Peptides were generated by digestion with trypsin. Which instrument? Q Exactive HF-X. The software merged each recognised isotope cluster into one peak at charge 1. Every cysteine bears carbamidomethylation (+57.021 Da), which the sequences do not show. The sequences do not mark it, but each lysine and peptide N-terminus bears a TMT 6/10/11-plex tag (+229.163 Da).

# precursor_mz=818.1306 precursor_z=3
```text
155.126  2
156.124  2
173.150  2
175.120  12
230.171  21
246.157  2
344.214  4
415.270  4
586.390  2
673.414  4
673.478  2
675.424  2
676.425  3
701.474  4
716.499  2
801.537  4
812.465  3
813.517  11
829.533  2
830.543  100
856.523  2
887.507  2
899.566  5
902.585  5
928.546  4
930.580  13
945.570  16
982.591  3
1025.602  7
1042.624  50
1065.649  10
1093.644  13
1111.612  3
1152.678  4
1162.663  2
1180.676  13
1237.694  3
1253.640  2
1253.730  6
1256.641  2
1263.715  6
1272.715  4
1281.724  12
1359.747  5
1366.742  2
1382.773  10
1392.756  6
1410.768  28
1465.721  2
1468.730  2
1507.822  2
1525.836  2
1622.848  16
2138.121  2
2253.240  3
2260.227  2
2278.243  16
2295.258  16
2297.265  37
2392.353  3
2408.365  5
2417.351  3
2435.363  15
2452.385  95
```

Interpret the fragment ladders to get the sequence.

For precursor m/z 818.1306 and charge 3+: neutral mass 2451.370 Da.

y fragments, read from the C-terminus, starting with one water and one proton (19.018):
y1 175.120: +156.102 = R
y2 246.157: +71.037 = A
y4 716.499: +470.342 = maybe K(+229.16) + L/I; order not shown
y5 830.543: +114.044 = N
y6 945.570: +115.027 = maybe D
y7 1042.624: +97.054 = P
y9 1272.715: +230.091 = maybe E + T, or M + V; order not shown
y10 1359.747: +87.032 = S
Gap between the last y ion and the whole peptide (MH+): 1092.63 = unidentified residues

b series, reading in from the N-terminus, initial value a proton (1.007):
b1 344.214: +343.207 = N with the terminal +229.16
b2 701.474: +357.260 = K(+229.16)
b3 829.533: +128.059 = Q
b4 930.580: +101.047 = T
b5 1093.644: +163.064 = Y
b6 1180.676: +87.032 = S
b7 1281.724: +101.048 = T
b8 1410.768: +129.044 = E
b9 1507.822: +97.054 = P
b10 1622.848: +115.026 = maybe D

So far the sequence reads NKQTYSTEP<115.026>N<470.342>AR, with masses in place of the unread parts.

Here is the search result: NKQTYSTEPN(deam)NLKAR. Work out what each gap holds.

The gap of 115.026 is N(deam), calculated 115.027.
The gap of 470.342 is LK(tmt), calculated 470.342.
The whole peptide comes to 2451.369 Da, against 2451.370 measured.

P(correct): 0.99
Assignments: y1+ (175.12); y2+ (246.16); y4+ (716.50); y5+ (830.54); y6+ (945.57); y7+ (1042.62); y9+ (1272.72); y10+ (1359.75); b1+ (344.21); b2+ (701.47); b3+ (829.53); b3++ (415.27); b4+ (930.58); b5+ (1093.64); b6+ (1180.68); b7+ (1281.72); b8+ (1410.77); b9+ (1507.82); b10+ (1622.85); y3-NH3+ (586.39); y5-NH3+ (813.52); y6-NH3+ (928.55); y7-NH3+ (1025.60); b6-H2O+ (1162.66); b7-H2O+ (1263.72); b8-H2O+ (1392.76); a2+ (673.48); a3+ (801.54); a4+ (902.59); a5+ (1065.65); a6+ (1152.68); a7+ (1253.73); a8+ (1382.77); precursor+ (2452.39); whole tag (230.17)